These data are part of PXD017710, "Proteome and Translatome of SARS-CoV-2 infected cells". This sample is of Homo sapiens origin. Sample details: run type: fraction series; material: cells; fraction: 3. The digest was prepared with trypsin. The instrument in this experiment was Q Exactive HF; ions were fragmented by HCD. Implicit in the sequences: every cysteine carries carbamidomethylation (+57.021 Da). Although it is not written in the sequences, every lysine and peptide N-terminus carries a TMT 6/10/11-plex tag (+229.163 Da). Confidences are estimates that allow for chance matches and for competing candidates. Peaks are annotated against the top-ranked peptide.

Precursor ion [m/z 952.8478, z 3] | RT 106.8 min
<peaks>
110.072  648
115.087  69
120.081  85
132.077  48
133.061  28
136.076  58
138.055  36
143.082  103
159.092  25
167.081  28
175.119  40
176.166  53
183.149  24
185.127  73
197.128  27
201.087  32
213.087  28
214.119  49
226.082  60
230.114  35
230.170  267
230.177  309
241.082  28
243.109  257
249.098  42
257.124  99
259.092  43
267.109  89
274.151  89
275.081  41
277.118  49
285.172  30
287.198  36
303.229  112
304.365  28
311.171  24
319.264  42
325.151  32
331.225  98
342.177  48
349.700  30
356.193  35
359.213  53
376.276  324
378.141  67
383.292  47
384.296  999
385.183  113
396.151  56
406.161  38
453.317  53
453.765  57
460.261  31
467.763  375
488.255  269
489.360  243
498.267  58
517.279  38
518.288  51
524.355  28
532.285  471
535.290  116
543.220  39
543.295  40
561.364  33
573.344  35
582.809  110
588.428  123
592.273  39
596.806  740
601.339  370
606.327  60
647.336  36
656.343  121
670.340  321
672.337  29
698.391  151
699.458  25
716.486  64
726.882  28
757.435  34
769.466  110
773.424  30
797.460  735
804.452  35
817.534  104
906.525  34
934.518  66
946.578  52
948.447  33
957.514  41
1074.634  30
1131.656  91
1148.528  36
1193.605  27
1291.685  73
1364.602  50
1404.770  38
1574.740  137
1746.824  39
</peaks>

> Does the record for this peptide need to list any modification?
Modifications to report: none.

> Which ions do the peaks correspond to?
596.806: b8++
797.460: b5
110.072: imm(H)
532.285: b7++
467.763: b6++
601.339: b3
376.276: y1
670.340: b9++
488.255: b2
230.170: tag ion
489.360: y2
698.391: b4
588.428: y3
769.466: a5
817.534: y5
1131.656: y9
267.109: int(HE)
120.081: imm(F)
1291.685: y10
378.141: int(HEE-H2O)
934.518: b6
716.486: y4
396.151: int(HEE)
359.213: b1
946.578: y6
277.118: int(EF)
259.092: int(EE)
249.098: int(HE-H2O)
275.081: int(CGG)
592.273: int(PVHEE)
543.220: int(HEEF)
406.161: int(EEF)
1404.770: y11
230.114: int(TQ)
573.344: a3
906.525: a6
201.087: int(AE)
460.261: a2
1074.634: y8
726.882: b10++
241.082: int(EE-H2O)
197.128: int(PV)
699.458: y4-NH3

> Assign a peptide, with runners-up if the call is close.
{"EEIPVHEEFILCGGAETQVLK": "very strong, 99%"}